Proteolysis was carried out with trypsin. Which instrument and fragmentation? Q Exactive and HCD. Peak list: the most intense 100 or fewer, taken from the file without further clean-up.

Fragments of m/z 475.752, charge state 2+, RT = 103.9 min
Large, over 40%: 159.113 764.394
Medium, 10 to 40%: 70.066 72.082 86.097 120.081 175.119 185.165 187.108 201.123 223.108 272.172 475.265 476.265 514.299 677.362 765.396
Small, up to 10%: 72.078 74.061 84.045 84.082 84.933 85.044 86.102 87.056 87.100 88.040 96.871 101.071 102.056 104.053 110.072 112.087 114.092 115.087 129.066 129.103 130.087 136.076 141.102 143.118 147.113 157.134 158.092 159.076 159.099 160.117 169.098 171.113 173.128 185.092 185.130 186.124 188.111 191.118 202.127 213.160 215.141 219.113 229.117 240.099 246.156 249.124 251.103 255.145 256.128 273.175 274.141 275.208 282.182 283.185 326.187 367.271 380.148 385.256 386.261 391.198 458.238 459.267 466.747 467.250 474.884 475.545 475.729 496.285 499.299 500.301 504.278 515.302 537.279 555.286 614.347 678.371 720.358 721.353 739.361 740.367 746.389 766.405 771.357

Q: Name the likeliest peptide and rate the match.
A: SVSYELPR (confidence 99%)

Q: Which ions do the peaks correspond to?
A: 175.12 y1, 272.17 y2, 385.26 y3, 514.30 y4, 677.36 y5, 764.39 y6, 187.11 b2, 274.14 b3, 158.09 y1-NH3, 255.15 y2-NH3, 496.29 y4-H2O, 746.39 y6-H2O, 169.10 b2-H2O, 256.13 b3-H2O, 159.11 a2, 466.75 precursor-H2O^2+, 223.11 int. SY-CO, 251.10 int. SY, 380.15 int. SYE, 70.07 imm. P, 72.08 imm. V, 84.05 imm. E-H2O, 86.10 imm. L/I, 102.06 imm. E, 112.09 imm. R-NH3, 136.08 imm. Y, 87.10 imm. L/I iso1, 160.12 a2 iso1, 188.11 b2 iso1, 273.18 y2 iso1, 386.26 y3 iso1, 467.25 precursor-H2O^2+ iso1, 515.30 y4 iso1, 678.37 y5 iso1, 765.40 y6 iso1, 766.41 y6 iso2